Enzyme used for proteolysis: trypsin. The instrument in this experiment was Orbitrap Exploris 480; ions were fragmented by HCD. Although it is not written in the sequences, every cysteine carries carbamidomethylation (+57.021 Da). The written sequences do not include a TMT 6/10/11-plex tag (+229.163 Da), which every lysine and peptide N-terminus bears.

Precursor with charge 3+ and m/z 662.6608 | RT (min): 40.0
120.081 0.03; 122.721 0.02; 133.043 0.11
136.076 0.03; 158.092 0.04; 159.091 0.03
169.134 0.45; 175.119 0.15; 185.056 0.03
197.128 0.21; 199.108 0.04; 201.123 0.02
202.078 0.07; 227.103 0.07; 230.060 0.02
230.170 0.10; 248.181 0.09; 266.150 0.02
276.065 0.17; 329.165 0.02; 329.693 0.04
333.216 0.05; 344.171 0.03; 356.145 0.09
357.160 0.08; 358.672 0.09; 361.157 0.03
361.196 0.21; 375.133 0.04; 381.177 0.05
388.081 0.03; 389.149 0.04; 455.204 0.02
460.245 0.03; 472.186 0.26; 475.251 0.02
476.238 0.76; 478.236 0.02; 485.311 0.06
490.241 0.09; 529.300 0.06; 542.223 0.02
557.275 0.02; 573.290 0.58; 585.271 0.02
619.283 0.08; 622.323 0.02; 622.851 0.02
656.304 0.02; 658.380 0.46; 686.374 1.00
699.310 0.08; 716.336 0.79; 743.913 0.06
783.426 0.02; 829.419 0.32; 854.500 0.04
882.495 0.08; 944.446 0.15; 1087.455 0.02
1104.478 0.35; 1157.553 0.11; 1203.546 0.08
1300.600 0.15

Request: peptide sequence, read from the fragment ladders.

Given a precursor m/z of 662.6608 and a charge of 3+, the neutral mass equals 1984.961 Da.

The y-ion series, read from the C-terminus, with a start of 19.018 (water plus a proton):
y1 175.119: +156.101 = R
y2 361.196: +186.077 = W
y3 490.241: +129.045 = E
y4 619.283: +129.042 = E
y5 716.336: +97.053 = P
y6 829.419: +113.083 = L/I
y7 944.446: +115.027 = D
y8 1104.478: +160.032 = C(+57.02)
y9 1203.546: +99.068 = V
y10 1300.600: +97.054 = P
Delta mass, final y ion to intact peptide (MH+): 685.37 = an unresolved gap

The b ions, taken from the N-terminus, build up from a proton (1.007):
b2 476.238: +475.231 = possibly D + M, after taking off the terminal +229.16
b3 573.290: +97.052 = P
b4 686.374: +113.084 = L/I
b5 783.426: +97.052 = P
b6 882.495: +99.069 = V
b8 1157.553: +275.058 = possibly C(+57.02) + D

From these steps alone: (475.231 Da)PLPVCDLPEEWR. L is written for L/I.

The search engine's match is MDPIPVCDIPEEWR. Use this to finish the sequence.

Gap 475.231 -> (tmt)-MD (475.230)
The peptide's calculated mass is 1984.959 Da.

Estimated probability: 0.99
Matched peaks:
Imm-C(cam): 133.04
y1-NH3: 158.09
Imm-W: 159.09
int. PV-CO: 169.13
y1: 175.12
int. PV: 197.13
int. PE-CO: 199.11
int. PE: 227.10
intact tag: 230.17
int. CD: 276.07
a1: 333.22
y2-NH3: 344.17
int. PEE: 356.15
int. PVC: 357.16
y5^2: 358.67
y2: 361.20
int. VCD: 375.13
int. CDI: 389.15
int. PVCD: 472.19
b2: 476.24
y3: 490.24
int. PEEW: 542.22
b3: 573.29
int. PVCDI: 585.27
y4: 619.28
a4: 658.38
b4: 686.37
y5-NH3: 699.31
y5: 716.34
b5: 783.43
y6: 829.42
a6: 854.50
b6: 882.50
y7: 944.45
y8-NH3: 1087.46
y8: 1104.48
b8: 1157.55
y9: 1203.55
y10: 1300.60